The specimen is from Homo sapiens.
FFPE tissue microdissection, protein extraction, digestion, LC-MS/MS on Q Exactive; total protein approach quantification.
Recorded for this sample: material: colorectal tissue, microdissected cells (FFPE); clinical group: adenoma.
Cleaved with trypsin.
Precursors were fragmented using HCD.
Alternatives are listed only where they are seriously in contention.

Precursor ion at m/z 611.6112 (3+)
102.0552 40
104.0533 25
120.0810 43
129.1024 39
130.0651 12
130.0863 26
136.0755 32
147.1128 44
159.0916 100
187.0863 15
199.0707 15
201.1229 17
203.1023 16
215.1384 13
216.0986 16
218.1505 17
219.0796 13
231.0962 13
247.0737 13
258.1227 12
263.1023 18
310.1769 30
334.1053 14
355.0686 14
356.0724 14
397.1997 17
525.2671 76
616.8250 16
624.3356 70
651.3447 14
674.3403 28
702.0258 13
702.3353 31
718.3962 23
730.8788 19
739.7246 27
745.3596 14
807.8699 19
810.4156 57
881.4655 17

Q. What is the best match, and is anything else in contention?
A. MDSMLSSEAAWVSQYK (99%)

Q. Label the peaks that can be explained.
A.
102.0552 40 immonium E
104.0533 25 immonium M
120.0810 43 n/a
129.1024 39 y1-H2O
130.0651 12 n/a
130.0863 26 y1-NH3
136.0755 32 immonium Y
147.1128 44 y1
159.0916 100 immonium W
187.0863 15 n/a
199.0707 15 n/a
201.1229 17 internal LS
203.1023 16 n/a
215.1384 13 n/a
216.0986 16 internal SQ
218.1505 17 n/a
219.0796 13 a2
231.0962 13 n/a
247.0737 13 b2
258.1227 12 internal AW
263.1023 18 n/a
310.1769 30 y2
334.1053 14 b3
355.0686 14 n/a
356.0724 14 n/a
397.1997 17 y6-NH3++
525.2671 76 y4
616.8250 16 n/a
624.3356 70 y5
651.3447 14 n/a
674.3403 28 n/a
702.0258 13 n/a
702.3353 31 n/a
718.3962 23 n/a
730.8788 19 n/a
739.7246 27 n/a
745.3596 14 n/a
807.8699 19 n/a
810.4156 57 y6
881.4655 17 n/a

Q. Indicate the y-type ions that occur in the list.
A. y1, y2, y4, y5 and y6.

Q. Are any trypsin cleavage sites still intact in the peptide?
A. Zero missed sites.

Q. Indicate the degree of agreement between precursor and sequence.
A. By calculation the m/z is 611.6113, which means an error of -0.2 ppm.